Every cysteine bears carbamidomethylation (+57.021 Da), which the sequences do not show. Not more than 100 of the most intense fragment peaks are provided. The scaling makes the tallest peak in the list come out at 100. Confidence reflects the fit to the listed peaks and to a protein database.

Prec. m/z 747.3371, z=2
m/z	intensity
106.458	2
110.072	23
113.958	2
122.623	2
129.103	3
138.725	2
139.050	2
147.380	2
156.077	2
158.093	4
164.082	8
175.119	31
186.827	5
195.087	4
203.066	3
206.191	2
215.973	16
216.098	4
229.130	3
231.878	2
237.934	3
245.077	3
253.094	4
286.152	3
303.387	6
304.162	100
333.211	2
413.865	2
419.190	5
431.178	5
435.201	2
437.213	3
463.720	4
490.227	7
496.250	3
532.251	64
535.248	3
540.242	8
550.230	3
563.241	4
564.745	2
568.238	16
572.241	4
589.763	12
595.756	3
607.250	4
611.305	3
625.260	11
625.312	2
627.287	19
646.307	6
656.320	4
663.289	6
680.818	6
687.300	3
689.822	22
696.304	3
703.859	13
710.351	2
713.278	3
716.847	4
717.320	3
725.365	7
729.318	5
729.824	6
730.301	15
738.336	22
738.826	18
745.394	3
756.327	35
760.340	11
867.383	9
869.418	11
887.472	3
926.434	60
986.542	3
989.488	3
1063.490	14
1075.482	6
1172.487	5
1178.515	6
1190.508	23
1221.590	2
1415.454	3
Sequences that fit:
1) N[Deamidated]SLDHGIEHADER	99%
Modified residues: deamidation on N1
Elemental formula: C60H92N20O25
Precursor mass error: +3.6 ppm
Intensity explained: 75%
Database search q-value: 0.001
Order taken from the database: none
Fragment ions:
110.072 immonium H
158.093 y1-NH3
175.119 y1
195.087 internal HG
203.066 b2
245.077 internal DE
253.094 internal DH
286.152 y2-H2O
304.162 y2
419.190 y3
431.178 b4
437.213 internal HGIE
463.720 y8²⁺
490.227 y4
532.251 y9²⁺
540.242 a5
550.230 b5-H2O
568.238 b5
589.763 y10²⁺
595.756 b11²⁺
607.250 b6-H2O
625.260 b6
627.287 y5
646.307 y11²⁺
680.818 y12-H2O²⁺
689.822 y12²⁺
710.351 a7
738.336 b7
738.826 precursor-NH3²⁺
756.327 y6
867.383 b8
869.418 y7
926.434 y8
1063.490 y9
1075.482 b10
1172.487 b11-H2O
1178.515 y10
1190.508 b11

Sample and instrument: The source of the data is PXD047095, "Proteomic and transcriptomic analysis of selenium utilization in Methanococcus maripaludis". Sampled organism(s): Methanococcus maripaludis. Peptides were produced with trypsin as the protease. Precursors were fragmented using HCD; instrument: Q Exactive.